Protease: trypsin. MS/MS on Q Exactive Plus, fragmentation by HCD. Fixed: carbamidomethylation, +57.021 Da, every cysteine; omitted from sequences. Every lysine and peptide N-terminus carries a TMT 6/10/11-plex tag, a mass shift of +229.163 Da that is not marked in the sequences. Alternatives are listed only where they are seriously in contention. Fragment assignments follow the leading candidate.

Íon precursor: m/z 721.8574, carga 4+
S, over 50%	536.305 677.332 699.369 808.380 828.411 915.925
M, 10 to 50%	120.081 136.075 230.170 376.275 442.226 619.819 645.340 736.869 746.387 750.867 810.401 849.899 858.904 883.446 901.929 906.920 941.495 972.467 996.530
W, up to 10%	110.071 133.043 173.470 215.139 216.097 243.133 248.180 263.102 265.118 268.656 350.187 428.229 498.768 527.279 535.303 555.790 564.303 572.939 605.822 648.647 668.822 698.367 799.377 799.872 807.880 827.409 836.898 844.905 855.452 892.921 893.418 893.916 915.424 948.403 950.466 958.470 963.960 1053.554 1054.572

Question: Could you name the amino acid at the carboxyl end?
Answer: Lysine [K].

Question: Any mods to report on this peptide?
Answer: No, none to report.

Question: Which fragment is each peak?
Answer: 110.07 H immonium, 120.08 F immonium, 133.04 C(cam) immonium, 136.08 Y immonium, 215.14 int LE-28, 216.10 int TN, 230.17 whole tag, 243.13 int LE, 263.10 int DF, 268.66 y2(2+), 350.19 y3(2+), 376.28 y1, 442.23 b7(2+), 498.77 b8(2+), 527.28 b9(2+), 536.31 y2, 555.79 b10(2+), 619.82 b11(2+), 645.34 b5, 668.82 b12-17(2+), 677.33 b12(2+), 699.37 y3, 746.39 b6, 750.87 b13(2+), 799.38 b14-18(2+), 799.87 b14-17(2+), 808.38 b14(2+), 810.40 y4-18, 828.41 y4, 849.90 b15-18(2+), 855.45 a7, 858.90 b15(2+), 883.45 b7, 906.92 b16-18(2+), 915.93 b16(2+), 941.50 y5, 963.96 b17-17(2+), 972.47 b17(2+), 996.53 b8, 1053.55 b9, 1054.57 y6

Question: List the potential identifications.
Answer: ATAGDTHLGGQDFDTNLLEYCK
How sure: 0.99

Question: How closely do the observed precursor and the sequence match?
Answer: -3.8 ppm, based on a calculated m/z of 721.8601.

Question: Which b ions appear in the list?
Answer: b5, b6, b7, b8, b9, b10, b11, b12, b13, b14, b15, b16 and b17.

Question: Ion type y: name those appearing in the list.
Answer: y1, y2, y3, y4, y5 and y6.